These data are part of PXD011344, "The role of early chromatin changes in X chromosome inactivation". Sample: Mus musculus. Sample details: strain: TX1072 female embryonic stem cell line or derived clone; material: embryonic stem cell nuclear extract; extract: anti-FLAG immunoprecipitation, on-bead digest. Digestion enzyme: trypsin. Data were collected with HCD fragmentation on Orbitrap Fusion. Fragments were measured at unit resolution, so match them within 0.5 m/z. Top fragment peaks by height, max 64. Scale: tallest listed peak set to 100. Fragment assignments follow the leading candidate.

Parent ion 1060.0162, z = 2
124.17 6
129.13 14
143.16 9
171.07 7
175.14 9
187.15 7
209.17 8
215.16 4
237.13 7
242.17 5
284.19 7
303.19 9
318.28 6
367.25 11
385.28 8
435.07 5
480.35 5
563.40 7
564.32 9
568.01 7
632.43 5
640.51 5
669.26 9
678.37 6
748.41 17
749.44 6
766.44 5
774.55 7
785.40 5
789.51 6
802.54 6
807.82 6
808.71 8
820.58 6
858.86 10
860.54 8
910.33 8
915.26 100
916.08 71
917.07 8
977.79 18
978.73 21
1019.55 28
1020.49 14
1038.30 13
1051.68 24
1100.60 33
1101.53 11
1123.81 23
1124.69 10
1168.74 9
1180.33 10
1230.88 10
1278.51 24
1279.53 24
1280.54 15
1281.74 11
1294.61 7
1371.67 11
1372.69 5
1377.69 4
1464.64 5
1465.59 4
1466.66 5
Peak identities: 175.14 -> y1 +R, 303.19 -> y3 +GA, 748.41 -> y8, 1019.55 -> y11 +GVD, 568.01 -> y12^2 +D, 774.55 -> b6, 1100.60 -> b9 +PND, 1371.67 -> b12 +GVD, 1466.66 -> b13-H2O, 564.32 -> y6 or b4, 749.44 -> y8 13C, 1020.49 -> y11 13C, 1101.53 -> b9 13C, 1372.69 -> b12 13C
Top hit: [Acetyl]-TTYRPLPNDGVDLAASCGAR - 90%
PTMs: acetylation on the N-terminus
Molecular formula: C89H143N27O31S
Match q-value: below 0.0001
Protein: Signal-induced proliferation-associated 1-like protein 3 (Sipa1l3, G3X9J0)
Organism: Mus musculus